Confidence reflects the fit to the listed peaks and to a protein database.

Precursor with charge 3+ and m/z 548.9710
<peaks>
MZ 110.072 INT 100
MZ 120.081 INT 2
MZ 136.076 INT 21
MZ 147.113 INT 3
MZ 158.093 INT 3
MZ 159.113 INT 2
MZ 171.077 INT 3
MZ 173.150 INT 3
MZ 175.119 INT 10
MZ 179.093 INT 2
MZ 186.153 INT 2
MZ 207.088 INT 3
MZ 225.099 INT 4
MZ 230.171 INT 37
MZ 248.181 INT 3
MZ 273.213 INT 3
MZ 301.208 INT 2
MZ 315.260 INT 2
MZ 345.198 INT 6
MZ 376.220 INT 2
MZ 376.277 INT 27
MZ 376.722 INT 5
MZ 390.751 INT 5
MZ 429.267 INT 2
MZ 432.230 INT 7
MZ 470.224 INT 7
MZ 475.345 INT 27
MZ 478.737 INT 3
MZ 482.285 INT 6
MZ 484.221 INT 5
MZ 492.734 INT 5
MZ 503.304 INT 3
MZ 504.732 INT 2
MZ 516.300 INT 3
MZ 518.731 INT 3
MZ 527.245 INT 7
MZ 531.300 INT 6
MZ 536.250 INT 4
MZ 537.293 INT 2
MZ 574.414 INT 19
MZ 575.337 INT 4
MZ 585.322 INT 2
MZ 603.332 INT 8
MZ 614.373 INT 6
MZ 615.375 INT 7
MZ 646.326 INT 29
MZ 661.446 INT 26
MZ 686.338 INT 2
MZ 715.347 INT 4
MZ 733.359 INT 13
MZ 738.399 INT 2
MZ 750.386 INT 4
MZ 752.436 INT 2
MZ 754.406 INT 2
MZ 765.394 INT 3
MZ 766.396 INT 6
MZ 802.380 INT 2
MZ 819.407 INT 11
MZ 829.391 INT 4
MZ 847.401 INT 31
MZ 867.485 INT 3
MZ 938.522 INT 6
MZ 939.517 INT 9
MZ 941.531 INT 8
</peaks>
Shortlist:
#1 [+229.1629]-DSVDSNHSVVK[+229.1629] (secure)
Chemical formula: C64[13C]8H119N17[15N]2O24
Calculated monoisotopic mass: 1643.8884 Da
Mass error: +1.7 ppm
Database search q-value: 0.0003
Source protein: Transcription factor (stwl, Q24156)
Location: 771-781
Residues the ladder does not order: none
Ion assignments:
- 110.072: Imm-H
- 207.088: int HS-H2O
- 225.099: int HS
- 230.171: whole tag
- 345.198: b1
- 376.277: y1
- 390.751: y5-H2O(2+)
- 432.230: b2
- 475.345: y2
- 484.221: b7-NH3(2+)
- 492.734: b7(2+)
- 503.304: a3
- 527.245: b8-H2O(2+)
- 531.300: b3
- 536.250: b8(2+)
- 574.414: y3
- 646.326: b4
- 661.446: y4
- 715.347: b5-H2O
- 733.359: b5
- 819.407: a6
- 829.391: b6-H2O
- 847.401: b6

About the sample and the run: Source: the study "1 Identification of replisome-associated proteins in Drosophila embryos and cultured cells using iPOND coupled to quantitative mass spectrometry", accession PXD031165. organism=Drosophila melanogaster. Experimental condition: extract: iPOND streptavidin pull-down of EdU-labelled nascent chromatin; multiplexed conditions: EdU pulse and thymidine chase replicates. Protease: trypsin. Fragmented using HCD.